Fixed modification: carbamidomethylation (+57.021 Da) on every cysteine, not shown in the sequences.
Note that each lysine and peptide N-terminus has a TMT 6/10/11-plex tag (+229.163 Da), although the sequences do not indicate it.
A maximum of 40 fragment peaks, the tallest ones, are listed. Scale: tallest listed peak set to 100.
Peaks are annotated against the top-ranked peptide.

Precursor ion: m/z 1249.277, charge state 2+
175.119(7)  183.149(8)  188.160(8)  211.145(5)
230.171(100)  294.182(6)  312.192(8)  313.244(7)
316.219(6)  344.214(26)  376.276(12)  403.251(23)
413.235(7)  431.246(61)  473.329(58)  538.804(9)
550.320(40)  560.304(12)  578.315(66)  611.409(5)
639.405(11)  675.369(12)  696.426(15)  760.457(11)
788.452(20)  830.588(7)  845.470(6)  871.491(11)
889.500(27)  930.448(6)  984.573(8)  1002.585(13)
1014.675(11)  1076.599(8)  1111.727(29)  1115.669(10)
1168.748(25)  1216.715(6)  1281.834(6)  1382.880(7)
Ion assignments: 230.171 whole tag, 578.315 b3, 431.246 b2, 473.329 y2, 550.320 a3, 1111.727 y6, 889.500 b6, 344.214 b1, 1168.748 y7, 403.251 a2, 788.452 b5, 1002.585 b7, 376.276 y1, 675.369 b4, 560.304 b3-H2O, 871.491 b6-H2O, 760.457 a5, 1014.675 y5, 639.405 internal PPSK, 1115.669 b8, 312.192 internal PIT, 183.149 internal PI-CO, 984.573 b7-H2O, 413.235 b2-H2O, 1382.880 y9, 830.588 y3, 316.219 a1, 294.182 internal PIT-H2O, 1216.715 b9, 1281.834 y8, 211.145 internal PI
Rank 1: NSFPITIITLGPPSKPK
Estimated confidence: 0.99
Elemental formula: C109[13C]12H200N23[15N]3O29 | Theoretical neutral mass: 2496.5288 Da | Explained intensity: 90% | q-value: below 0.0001 | Protein: Titin (Ttn, A2ASS6) | Location: 29434-29450 | Species: Mus musculus

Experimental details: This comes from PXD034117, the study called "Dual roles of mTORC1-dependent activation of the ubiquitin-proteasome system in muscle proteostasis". Sample source (organism): Mus musculus. Conditions of this sample: material: skeletal muscle. Digestion was done with trypsin. Spectrometer: Q Exactive HF.